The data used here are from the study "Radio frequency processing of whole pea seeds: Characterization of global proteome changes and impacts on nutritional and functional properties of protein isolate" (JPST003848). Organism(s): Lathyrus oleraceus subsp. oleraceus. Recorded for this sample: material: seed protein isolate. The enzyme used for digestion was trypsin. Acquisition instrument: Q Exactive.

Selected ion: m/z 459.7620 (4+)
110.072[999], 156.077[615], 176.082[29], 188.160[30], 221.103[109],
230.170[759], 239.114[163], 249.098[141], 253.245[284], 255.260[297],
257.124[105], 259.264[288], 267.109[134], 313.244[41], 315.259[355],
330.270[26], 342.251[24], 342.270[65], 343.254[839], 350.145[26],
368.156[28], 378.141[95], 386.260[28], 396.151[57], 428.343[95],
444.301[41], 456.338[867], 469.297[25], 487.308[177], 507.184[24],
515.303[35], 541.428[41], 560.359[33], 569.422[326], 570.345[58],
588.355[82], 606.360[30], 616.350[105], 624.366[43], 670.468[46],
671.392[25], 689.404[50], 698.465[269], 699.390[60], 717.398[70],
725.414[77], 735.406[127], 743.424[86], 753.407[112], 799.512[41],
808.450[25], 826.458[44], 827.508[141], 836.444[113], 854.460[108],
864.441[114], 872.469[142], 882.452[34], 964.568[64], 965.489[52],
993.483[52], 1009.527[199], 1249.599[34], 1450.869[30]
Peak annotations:
110.072,imm(H)
156.077,y1
230.170,cleaved tag
239.114,y2-18
249.098,internal-EH-18
257.124,y2
267.109,internal-EH
315.259,a1
343.254,b1
368.156,y3-18
378.141,internal-EEH-18
396.151,internal-EEH
428.343,a2
456.338,b2
469.297,internal-EK(tmt)-18
487.308,internal-EK(tmt)
541.428,a3
569.422,b3
570.345,internal-K(tmt)ET-18
588.355,internal-K(tmt)ET
606.360,internal-HEK(tmt)-18
616.350,internal-EK(tmt)E
624.366,internal-HEK(tmt)
670.468,a4
698.465,b4
717.398,internal-EK(tmt)ET
725.414,y4-18
743.424,y4
753.407,internal-EHEK(tmt)
799.512,a5
827.508,b5
854.460,y5-18
872.469,y5
964.568,b6
1009.527,y6
1249.599,y8-18
1450.869,b8
Possible peptides:
* (tmt)-ILLEEHEK(tmt)ETH (near certain)
Calculated mass: 1835.0195 Da | Error: -0.3 ppm | Cleavage: one end was not made by the enzyme